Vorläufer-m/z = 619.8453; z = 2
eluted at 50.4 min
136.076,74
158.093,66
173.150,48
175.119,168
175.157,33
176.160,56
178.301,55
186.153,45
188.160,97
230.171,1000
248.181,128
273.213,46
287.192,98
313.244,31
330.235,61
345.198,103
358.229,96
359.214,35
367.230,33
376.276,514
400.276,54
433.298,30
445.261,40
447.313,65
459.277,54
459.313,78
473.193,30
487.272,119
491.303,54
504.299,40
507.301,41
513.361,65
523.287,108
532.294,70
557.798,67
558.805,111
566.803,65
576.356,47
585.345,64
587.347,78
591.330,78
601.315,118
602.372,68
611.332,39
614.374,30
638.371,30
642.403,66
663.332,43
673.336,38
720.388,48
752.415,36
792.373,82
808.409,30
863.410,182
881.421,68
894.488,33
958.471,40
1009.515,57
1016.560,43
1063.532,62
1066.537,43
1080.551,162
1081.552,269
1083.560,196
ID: (+229.16)-GAENFDK(+229.16) (0.80)
Measured neutral mass: 1237.676 Da
Explained peaks:
whole tag: 230.171
b1: 287.192
a2: 330.235
b2: 358.229
y1: 376.276
a3: 459.277
b3: 487.272
y2: 491.303
b4: 601.315
prec-NH3^2: 611.332
y3: 638.371
y4: 752.415
b6: 863.410
Likely also present: (+229.16)-DNGFEAK(+229.16), charge 2, m/z 619.84; its peaks: y2 447.313, y3 576.356, b4 663.332, b5 792.373, y6 894.488

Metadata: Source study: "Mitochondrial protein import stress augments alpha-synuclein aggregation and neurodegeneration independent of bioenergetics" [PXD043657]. Material from Mus musculus was analysed. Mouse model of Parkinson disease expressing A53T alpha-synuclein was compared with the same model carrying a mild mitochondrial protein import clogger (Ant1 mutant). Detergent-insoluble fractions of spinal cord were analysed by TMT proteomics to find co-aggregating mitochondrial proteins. The proteins were cleaved with trypsin. The peptides were measured on Orbitrap Fusion Lumos.